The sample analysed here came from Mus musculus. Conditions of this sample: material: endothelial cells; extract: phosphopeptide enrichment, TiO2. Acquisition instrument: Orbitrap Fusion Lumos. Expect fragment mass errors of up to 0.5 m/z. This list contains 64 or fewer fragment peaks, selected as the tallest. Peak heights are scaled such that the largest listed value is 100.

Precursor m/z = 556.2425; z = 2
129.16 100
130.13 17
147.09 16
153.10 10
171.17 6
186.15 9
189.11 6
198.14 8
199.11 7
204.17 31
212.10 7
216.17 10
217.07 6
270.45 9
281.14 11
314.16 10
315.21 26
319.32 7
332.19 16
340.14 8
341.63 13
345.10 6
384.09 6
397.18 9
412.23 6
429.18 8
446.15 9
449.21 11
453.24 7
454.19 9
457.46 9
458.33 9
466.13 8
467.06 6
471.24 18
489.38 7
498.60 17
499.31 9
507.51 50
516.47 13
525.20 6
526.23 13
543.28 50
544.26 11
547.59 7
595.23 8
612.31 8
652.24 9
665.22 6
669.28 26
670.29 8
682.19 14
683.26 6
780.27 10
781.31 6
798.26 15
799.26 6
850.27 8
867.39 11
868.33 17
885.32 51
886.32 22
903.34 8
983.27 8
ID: KGQNPSGES[+79.9663]K (0.65); else KGQNPS[+79.9663]GESK (0.35)
These differ only in where the modification sits.
Peak assignments (top candidate): y1-H2O (129.16), y1 (147.09), b2 (186.15), y2-H3PO4 (216.17), b3 or y2 (314.16), y3-H3PO4 (345.10), p-H3PO4^2 (507.51), b5 (525.20), b6-NH3 (595.23), b6 (612.31), b7-NH3 (652.24), b7 (669.28), b7 isotope (670.29), y7-H2O or b8-H2O (780.27), y7 (798.26), y7 isotope (799.26), b9-H3PO4 (867.39), y9-H3PO4 (885.32), y9-H3PO4 isotope (886.32), y9 (983.27)